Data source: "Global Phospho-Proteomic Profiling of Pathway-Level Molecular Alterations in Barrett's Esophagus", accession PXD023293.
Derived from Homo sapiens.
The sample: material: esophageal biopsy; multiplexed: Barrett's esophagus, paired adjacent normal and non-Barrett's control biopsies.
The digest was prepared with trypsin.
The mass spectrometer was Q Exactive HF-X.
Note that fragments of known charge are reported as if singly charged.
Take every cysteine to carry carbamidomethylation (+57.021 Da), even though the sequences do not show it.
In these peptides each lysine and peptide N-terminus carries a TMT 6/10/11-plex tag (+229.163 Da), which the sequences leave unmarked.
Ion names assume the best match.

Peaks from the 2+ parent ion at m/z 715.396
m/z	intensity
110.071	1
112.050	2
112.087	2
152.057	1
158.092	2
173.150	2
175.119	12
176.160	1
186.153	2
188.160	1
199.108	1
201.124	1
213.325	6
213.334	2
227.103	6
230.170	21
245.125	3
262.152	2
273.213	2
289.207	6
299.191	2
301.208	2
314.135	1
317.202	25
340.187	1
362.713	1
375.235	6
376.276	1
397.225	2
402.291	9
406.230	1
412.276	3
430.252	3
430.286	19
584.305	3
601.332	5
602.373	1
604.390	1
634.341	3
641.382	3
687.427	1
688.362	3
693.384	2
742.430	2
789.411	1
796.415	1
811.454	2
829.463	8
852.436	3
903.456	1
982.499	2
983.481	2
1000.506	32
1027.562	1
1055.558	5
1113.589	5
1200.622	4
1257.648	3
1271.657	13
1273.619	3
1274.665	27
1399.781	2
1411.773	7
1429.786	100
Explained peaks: Imm-R-NH3 = 112.09, y1-NH3 = 158.09, y1 = 175.12, internal PE-CO = 199.11, internal IS = 201.12, internal PE = 227.10, tag ion = 230.17, y2-NH3 = 245.13, y2 = 262.15, a1 = 289.21, internal SPE = 314.14, b1 = 317.20, internal PEI = 340.19, y3 = 375.24, a2 = 402.29, b2-H2O = 412.28, b2 = 430.29, y5-NH3 = 584.31, y5 = 601.33, b4 = 641.38, y6 = 688.36, b5 = 742.43, y7 = 789.41, b6-H2O = 811.45, b6 = 829.46, y8 = 903.46, y9-H2O = 982.50, y9-NH3 = 983.48, y9 = 1000.51, a8 = 1027.56, b8 = 1055.56, y10 = 1113.59, prec = 1429.79
First choice: SLPNTSPEISR, 0.99
Elemental formula: C58[13C]4H105N16[15N]O21
Monoisotopic mass: 1428.7775 Da
Matched intensity: 74%
Backbone bonds with an ion: 9 of 10
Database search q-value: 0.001
Species: Homo sapiens
Observed mass: 1428.777 Da
Residues whose order the peaks leave open: P7-E8